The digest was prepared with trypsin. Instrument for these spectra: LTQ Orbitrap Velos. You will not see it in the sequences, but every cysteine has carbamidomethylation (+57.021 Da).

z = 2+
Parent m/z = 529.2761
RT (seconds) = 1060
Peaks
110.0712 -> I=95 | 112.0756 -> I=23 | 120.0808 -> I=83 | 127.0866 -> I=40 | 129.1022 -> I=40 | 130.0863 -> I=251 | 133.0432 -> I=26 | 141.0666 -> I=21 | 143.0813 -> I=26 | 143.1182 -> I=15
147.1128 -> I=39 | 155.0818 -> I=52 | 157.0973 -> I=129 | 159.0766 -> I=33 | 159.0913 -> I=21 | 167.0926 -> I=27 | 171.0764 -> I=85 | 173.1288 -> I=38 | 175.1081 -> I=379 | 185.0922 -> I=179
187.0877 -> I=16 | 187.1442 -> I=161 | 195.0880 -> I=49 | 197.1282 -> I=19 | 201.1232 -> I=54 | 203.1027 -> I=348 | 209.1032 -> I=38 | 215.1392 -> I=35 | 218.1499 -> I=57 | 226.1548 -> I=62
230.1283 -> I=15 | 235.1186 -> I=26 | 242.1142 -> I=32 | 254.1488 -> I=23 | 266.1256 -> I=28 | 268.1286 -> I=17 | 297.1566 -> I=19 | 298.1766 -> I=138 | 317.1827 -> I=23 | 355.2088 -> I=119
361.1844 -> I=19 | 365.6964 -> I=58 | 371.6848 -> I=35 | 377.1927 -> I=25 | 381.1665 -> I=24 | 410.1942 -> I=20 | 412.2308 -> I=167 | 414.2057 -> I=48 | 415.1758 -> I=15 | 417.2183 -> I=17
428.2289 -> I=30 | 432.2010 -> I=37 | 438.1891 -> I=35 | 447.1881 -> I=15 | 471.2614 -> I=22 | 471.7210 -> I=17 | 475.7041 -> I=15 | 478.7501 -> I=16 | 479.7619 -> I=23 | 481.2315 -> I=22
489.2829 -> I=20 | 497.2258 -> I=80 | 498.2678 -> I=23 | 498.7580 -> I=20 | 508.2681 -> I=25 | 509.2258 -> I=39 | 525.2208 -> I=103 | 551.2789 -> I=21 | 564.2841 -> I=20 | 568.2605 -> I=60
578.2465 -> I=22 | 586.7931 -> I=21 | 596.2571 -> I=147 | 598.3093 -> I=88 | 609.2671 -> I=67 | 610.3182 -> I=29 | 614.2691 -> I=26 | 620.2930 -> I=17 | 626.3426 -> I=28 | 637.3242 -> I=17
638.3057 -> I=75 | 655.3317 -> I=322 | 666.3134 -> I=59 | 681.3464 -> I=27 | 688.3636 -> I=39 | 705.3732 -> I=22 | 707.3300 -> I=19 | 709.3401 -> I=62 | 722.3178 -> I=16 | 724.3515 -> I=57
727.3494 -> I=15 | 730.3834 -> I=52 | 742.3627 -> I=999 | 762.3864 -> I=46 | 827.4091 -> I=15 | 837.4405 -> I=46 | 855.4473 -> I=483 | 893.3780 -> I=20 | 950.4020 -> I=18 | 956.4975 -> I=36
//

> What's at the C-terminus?
It is lysine (K).

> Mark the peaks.
110.0712  Imm-H
129.1022  y1-18
130.0863  y1-17
147.1128  y1
159.0913  Imm-W
167.0926  GH-28 internal
175.1081  a2
185.0922  b2-18
187.1442  TI-28 internal
195.0880  GH internal
197.1282  TI-18 internal
201.1232  y2-17
203.1027  b2
209.1032  HA internal
215.1392  TI internal
218.1499  y2
266.1256  GHA internal
298.1766  b3-18
355.2088  y3
371.6848  y7(2+)
381.1665  WGH internal
412.2308  y4
428.2289  y8(2+)
438.1891  GWGH internal
478.7501  y9(2+)
598.3093  y5
638.3057  y6-17
655.3317  y6
724.3515  y7-18
742.3627  y7
837.4405  y8-18
855.4473  y8
956.4975  y9

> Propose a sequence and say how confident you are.
TTISGWGHAK (near certain, 99%)

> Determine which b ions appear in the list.
b2.

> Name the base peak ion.
That's y7 at m/z 742.3627, in other words the last 7 residues (SGWGHAK), charge 1+.